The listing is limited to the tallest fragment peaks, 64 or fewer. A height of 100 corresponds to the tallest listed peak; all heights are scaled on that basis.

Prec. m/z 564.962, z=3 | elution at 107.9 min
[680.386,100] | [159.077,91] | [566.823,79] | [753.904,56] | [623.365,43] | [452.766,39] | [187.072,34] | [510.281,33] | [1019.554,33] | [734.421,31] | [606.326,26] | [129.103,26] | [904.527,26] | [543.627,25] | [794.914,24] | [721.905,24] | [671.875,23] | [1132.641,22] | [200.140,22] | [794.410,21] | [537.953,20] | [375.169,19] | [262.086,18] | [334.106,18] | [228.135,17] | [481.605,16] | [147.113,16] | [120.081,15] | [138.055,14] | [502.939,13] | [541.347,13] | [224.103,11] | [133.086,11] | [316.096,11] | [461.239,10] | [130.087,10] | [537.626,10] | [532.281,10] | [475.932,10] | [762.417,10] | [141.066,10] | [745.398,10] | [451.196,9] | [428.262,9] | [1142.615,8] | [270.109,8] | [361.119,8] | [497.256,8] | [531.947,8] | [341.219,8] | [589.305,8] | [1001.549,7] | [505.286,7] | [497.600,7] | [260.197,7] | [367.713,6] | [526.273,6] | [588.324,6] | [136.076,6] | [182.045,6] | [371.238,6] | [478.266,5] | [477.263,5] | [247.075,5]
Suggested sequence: DAM(ox)NLLDGIKQW(diox)LK
Probability correct: 0.90
Calculated monoisotopic mass: 1691.8553 Da
Explained intensity: 76%
Cleavages seen: 11 of 13
From protein: 5'-3' exoribonuclease 1 (XRN1, P22147)
Position in protein: 1086-1099
Organism: Saccharomyces cerevisiae
Neutral mass: 1691.864 Da
Order taken from the database: D1-A2, G8-I9
Fragment ions: 129.103 [y1-H2O]; 130.087 [y1-NH3]; 147.113 [y1]; 159.077 [a2]; 187.072 [b2]; 200.140 [int NL-CO]; 228.135 [int NL]; 260.197 [y2]; 262.086 [int M(ox)N]; 270.109 [b3-CH4SO]; 316.096 [b3-H2O]; 334.106 [b3]; 341.219 [int NLL]; 367.713 [y5^2]; 375.169 [int M(ox)NL]; 452.766 [y7^2]; 461.239 [y3-NH3]; 478.266 [y3]; 502.939 [y12^3]; 510.281 [y8^2]; 543.627 [p-CH4SO^3]; 566.823 [y9^2]; 589.305 [y4-NH3]; 606.326 [y4]; 623.365 [y10^2]; 671.875 [y11-NH3^2]; 680.386 [y11^2]; 721.905 [y12-CH4SO^2]; 734.421 [y5]; 745.398 [y12-NH3^2]; 753.904 [y12^2]; 904.527 [y7]; 1001.549 [y8-H2O]; 1019.554 [y8]; 1132.641 [y9]

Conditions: The specimen is from Saccharomyces cerevisiae. Conditions of this sample: treatment: anti-FLAG pull-down (bait Xrn1-FLAG); extract: SDS-PAGE in-gel tryptic digest. Proteins were digested with trypsin. The fragmentation method was HCD, and the measurements were made on Q Exactive.